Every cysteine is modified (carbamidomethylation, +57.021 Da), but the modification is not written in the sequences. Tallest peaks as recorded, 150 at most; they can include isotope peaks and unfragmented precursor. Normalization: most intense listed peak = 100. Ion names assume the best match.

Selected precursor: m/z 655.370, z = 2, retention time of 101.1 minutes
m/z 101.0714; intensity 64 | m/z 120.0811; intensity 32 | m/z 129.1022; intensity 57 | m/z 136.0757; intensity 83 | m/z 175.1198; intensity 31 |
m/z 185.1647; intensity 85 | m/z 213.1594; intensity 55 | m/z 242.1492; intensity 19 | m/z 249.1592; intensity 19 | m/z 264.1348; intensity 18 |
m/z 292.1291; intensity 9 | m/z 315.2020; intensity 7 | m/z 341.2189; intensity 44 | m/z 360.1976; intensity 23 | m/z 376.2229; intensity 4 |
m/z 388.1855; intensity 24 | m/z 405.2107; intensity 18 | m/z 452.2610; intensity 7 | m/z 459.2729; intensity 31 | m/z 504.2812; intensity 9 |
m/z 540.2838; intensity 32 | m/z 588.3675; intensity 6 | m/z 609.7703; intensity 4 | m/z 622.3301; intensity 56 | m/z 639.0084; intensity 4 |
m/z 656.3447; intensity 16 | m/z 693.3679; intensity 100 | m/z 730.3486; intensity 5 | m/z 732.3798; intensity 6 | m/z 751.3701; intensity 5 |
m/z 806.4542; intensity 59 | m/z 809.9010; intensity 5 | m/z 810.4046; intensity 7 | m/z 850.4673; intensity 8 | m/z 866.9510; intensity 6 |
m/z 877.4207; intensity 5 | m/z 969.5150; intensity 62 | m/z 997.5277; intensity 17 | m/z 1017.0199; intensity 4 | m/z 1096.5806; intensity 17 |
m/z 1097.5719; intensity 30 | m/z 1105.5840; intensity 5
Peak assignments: 101.0714 immonium Q | 136.0757 immonium Y | 175.1198 y_1 | 185.1647 a_2 | 213.1594 b_2 | 242.1492 internal IQ | 264.1348 internal QY-CO | 292.1291 internal QY | 341.2189 b_3 | 360.1976 y_3 | 405.2107 internal IQY | 459.2729 y_4 | 504.2812 b_4 | 622.3301 y_5 | 693.3679 y_6 | 806.4542 y_7 | 969.5150 y_8 | 1097.5719 y_9
Leading candidate: VIQYLAYVANR, near certain, 99%
Modified residues: none | Calculated monoisotopic mass: 1308.7190 Da | Intensity explained: 73% | Bond coverage: 8 of 10 | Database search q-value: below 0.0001 | Protein match: Non-muscle myosin heavy chain II (nmy-2, Q22869) | Species: Caenorhabditis elegans | Precursor neutral mass: 1308.725 Da | Order not shown by the fragments: V1-I2, A9-N10

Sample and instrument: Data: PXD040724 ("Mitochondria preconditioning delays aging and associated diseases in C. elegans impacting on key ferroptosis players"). This sample is of Caenorhabditis elegans origin. Digestion: trypsin. Acquisition was done on Q Exactive.